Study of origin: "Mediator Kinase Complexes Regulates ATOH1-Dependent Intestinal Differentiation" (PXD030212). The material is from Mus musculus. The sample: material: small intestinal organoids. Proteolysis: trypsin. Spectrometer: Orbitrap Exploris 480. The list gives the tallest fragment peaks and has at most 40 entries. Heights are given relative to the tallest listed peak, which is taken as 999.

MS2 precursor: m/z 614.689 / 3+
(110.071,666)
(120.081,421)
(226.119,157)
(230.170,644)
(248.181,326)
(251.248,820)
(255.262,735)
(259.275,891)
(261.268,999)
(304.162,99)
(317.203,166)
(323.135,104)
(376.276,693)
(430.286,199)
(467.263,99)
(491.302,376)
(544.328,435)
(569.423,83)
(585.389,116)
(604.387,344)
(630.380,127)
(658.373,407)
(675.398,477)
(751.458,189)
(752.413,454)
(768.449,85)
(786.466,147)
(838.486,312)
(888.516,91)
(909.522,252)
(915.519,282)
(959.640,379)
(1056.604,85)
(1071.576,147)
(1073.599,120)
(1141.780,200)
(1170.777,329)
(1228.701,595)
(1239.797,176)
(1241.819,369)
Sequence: SLNNK[TMT6plex]FASFIDK[TMT6plex]
Chance of being right: 99%
Close rivals: none found
PTMs: a TMT 6/10/11-plex tag on K5 and a TMT 6/10/11-plex tag on K12 | Formula: C79[13C]8H138N18[15N]2O23 | Calculated mass: 1841.0453 Da | Share of listed intensity explained: 28% | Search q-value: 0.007 | Protein: Keratin, type II cytoskeletal 8 (Krt8, P11679) | Location: 103-114 | Organism: Mus musculus | Residues whose order the peaks leave open: S1-K5
Ion assignments:
(110.071,666) [n/a]
(120.081,421) [immonium F]
(226.119,157) [n/a]
(230.170,644) [intact tag]
(248.181,326) [n/a]
(251.248,820) [n/a]
(255.262,735) [n/a]
(259.275,891) [n/a]
(261.268,999) [n/a]
(304.162,99) [n/a]
(317.203,166) [n/a]
(323.135,104) [n/a]
(376.276,693) [y1]
(430.286,199) [n/a]
(467.263,99) [n/a]
(491.302,376) [y2]
(544.328,435) [n/a]
(569.423,83) [n/a]
(585.389,116) [n/a]
(604.387,344) [y3]
(630.380,127) [n/a]
(658.373,407) [n/a]
(675.398,477) [n/a]
(751.458,189) [y4]
(752.413,454) [n/a]
(768.449,85) [b5-H2O]
(786.466,147) [b5]
(838.486,312) [y5]
(888.516,91) [n/a]
(909.522,252) [y6]
(915.519,282) [b6-H2O]
(959.640,379) [n/a]
(1056.604,85) [n/a]
(1071.576,147) [n/a]
(1073.599,120) [b8-H2O]
(1141.780,200) [n/a]
(1170.777,329) [n/a]
(1228.701,595) [n/a]
(1239.797,176) [n/a]
(1241.819,369) [n/a]